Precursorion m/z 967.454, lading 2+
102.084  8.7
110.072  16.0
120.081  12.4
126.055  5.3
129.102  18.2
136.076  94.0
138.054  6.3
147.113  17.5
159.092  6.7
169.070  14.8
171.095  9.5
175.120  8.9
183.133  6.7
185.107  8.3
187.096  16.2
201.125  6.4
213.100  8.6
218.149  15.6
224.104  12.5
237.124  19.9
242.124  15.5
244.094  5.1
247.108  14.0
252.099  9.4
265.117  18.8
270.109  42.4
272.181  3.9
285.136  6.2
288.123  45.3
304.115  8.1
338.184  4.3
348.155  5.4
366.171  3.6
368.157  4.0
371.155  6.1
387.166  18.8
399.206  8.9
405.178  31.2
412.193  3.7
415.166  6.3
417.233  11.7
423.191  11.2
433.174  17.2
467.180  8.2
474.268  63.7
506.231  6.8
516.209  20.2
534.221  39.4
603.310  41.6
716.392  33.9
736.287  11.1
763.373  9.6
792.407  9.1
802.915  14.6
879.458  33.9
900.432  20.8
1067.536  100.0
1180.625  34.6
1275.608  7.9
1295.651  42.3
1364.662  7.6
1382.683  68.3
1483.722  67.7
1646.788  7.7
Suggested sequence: EGTYTSDITSYLEGQAAK
Probability: 99%
Lower-ranked matches: nothing close
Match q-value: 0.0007
Protein: Pro-glucagon (GCG, P68259)
Measured neutral mass: 1932.893 Da
Peptide ends: one end was not made by the enzyme
Stretches of unproven order: E1-T3, T9-S10, G14-A16
Annotation: {"y1-H2O+": 129.10, "Imm-Y": 136.08, "y1+": 147.11, "y2-NH3+": 201.13, "y2+": 218.15, "internal TY-CO": 237.12, "internal TY-H2O": 247.11, "internal TY": 265.12, "b3-H2O+": 270.11, "b3+": 288.12, "internal TSD": 304.12, "internal GTYT": 423.19, "b4-H2O+": 433.17, "internal YTSD": 467.18, "y5+": 474.27, "b5-H2O+": 534.22, "y6+": 603.31, "y7+": 716.39, "b7-H2O+": 736.29, "y8+": 879.46, "y10+": 1067.54, "y11+": 1180.63, "y12+": 1295.65, "y13-H2O+": 1364.66, "y13+": 1382.68, "y14+": 1483.72, "y15+": 1646.79}

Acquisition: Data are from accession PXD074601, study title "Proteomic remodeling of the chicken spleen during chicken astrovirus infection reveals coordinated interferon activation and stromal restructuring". Sample: Gallus gallus. Conditions of this sample: strain: specific-pathogen-free White Leghorn; material: spleen; time: 4 days post-infection. Digestion: trypsin. Which instrument? Q Exactive.